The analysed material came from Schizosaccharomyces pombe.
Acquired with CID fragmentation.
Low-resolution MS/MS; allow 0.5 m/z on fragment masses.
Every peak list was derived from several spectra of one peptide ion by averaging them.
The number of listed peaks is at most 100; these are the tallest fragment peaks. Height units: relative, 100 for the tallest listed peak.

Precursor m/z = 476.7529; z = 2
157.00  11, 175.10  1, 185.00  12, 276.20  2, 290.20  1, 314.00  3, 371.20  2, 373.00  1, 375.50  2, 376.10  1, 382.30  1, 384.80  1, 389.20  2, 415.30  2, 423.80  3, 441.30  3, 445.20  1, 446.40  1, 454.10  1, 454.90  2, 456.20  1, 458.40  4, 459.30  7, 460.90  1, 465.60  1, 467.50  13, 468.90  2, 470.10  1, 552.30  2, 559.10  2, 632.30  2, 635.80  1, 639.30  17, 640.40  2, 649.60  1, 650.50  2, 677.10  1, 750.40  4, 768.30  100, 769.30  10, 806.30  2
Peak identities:
m/z 157.00: a2
m/z 185.00: b2
m/z 314.00: b3
m/z 441.30: y7++
m/z 467.50: parent-H2O++
m/z 639.30: y5
m/z 640.40: y5 13C
m/z 750.40: y6-H2O
m/z 768.30: y6
m/z 769.30: y6 13C
m/z 806.30: b7
Interpretation: AIESYLEK
Confidence in the match: almost certain
Chemical formula: C43H69N9O15
Matched intensity: 77%
Backbone bonds with an ion: 4 of 7
Protein: Glutamine synthetase (gln1, Q09179)
Protein positions: 270-277
Taxon: Schizosaccharomyces pombe
Stretches of unproven order: S4-E7